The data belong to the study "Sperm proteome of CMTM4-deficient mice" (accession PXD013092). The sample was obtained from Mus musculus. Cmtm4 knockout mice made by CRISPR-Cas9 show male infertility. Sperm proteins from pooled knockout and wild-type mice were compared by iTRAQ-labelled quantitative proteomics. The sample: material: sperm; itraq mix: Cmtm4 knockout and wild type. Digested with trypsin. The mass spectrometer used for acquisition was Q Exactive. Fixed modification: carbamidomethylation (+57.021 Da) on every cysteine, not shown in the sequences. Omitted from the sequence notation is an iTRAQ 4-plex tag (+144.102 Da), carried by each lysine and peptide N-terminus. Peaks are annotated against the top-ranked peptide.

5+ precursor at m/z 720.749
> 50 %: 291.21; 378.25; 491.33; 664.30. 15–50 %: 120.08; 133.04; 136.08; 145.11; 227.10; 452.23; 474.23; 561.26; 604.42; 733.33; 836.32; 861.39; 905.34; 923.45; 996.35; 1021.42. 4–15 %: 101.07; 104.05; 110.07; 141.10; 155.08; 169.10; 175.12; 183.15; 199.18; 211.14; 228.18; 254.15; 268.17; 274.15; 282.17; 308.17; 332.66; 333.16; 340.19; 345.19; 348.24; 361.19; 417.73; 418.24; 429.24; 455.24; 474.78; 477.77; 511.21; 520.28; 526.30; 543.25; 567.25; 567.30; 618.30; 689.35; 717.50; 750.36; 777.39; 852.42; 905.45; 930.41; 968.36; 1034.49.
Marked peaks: 291.21 is y1+ +K; 378.25 is y2+ +S; 491.33 is y3+ +I; 604.42 is y4+ +L; 717.50 is y5+ +L; 274.15 is b1+ +E; 345.19 is b2+ +A; 474.23 is b3+ +E; 561.26 is b4+ +S; 836.32 is b6+ +CD; 996.35 is b7+ +C; 543.25 is b4-H2O+; 968.36 is a7+; 333.16 is int(QGF); 101.07 is Imm-Q; 104.05 is Imm-M; 110.07 is Imm-H; 120.08 is Imm-F; 133.04 is Imm-C(cam); 145.11 is intact tag
Ranked matches:
  EAESCDCLQGFQLTHSLGGGTGSGMGTLLISK - probable, 90%
Mods: only the fixed ones
Chemical formula: C145[13C]6H247N41[15N]2O52S3
Calculated monoisotopic mass: 3598.7309 Da
Backbone bonds with an ion: 11 of 31
Neutral mass: 3598.709 Da
Residues whose order the peaks leave open: C5-D6, L8-T27